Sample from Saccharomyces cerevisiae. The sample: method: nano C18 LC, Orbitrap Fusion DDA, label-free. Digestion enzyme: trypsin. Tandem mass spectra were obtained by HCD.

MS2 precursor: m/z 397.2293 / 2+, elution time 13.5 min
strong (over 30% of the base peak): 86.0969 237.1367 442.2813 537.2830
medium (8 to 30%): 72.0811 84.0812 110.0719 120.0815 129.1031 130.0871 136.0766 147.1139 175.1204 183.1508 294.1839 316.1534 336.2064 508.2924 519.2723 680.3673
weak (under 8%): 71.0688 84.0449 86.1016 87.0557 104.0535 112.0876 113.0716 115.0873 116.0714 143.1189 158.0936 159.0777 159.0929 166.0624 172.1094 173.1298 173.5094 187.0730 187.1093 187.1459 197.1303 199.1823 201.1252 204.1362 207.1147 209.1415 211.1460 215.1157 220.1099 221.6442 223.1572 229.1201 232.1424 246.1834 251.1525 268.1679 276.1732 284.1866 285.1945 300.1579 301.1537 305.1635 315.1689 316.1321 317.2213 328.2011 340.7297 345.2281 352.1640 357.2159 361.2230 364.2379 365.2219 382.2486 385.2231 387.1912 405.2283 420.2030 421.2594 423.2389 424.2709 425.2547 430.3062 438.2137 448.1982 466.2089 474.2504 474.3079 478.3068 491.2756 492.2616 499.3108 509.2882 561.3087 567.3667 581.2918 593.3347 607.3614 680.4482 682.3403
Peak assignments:
84.0812 → imm K-NH3
86.0969 → imm L/I
120.0815 → imm F
129.1031 → y1-H2O
130.0871 → y1-NH3
147.1139 → y1
173.1298 → a2
201.1252 → b2
276.1732 → y2-H2O
294.1839 → y2
300.1579 → int DLA
316.1534 → b3
365.2219 → y3
387.1912 → int SDLA
478.3068 → y4
593.3347 → y5
680.3673 → y6
Leading candidate: ISDLAFK (99%)
Mods: none | Share of listed intensity explained: 31% | Bond coverage: 6 of 6 | Protein match: Protein arginine N-methyltransferase 1 (HMT1, P38074) | Position in protein: 232-238 | Taxon: Saccharomyces cerevisiae | Residues the ladder does not order: none